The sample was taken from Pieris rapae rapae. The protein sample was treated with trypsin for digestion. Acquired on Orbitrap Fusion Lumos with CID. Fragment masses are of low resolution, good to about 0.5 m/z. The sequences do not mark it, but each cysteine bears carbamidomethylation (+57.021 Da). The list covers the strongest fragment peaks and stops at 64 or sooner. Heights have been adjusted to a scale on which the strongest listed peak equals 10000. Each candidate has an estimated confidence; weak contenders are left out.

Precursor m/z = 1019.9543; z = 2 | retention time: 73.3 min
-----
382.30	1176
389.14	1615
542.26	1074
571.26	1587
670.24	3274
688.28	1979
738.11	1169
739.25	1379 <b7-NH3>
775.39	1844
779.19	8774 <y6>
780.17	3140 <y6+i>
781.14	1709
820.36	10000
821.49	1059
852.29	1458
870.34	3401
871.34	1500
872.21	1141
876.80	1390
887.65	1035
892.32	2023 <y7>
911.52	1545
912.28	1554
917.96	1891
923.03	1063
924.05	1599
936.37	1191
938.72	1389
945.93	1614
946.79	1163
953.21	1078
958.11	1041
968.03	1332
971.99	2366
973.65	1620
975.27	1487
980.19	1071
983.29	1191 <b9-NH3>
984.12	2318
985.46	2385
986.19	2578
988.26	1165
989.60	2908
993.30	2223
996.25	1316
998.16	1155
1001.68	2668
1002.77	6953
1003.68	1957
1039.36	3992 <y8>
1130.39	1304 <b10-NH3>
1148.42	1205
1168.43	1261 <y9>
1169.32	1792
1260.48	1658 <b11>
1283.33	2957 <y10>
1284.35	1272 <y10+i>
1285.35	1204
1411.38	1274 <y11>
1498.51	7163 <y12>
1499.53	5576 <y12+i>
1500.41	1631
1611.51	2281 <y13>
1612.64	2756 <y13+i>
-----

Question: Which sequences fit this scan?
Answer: EANILSQDEFICEEGER 0.99

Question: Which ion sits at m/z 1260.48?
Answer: m/z 1260.48 is assigned as b11, that is, the first 11 residues (EANILSQDEFI), charge 1+.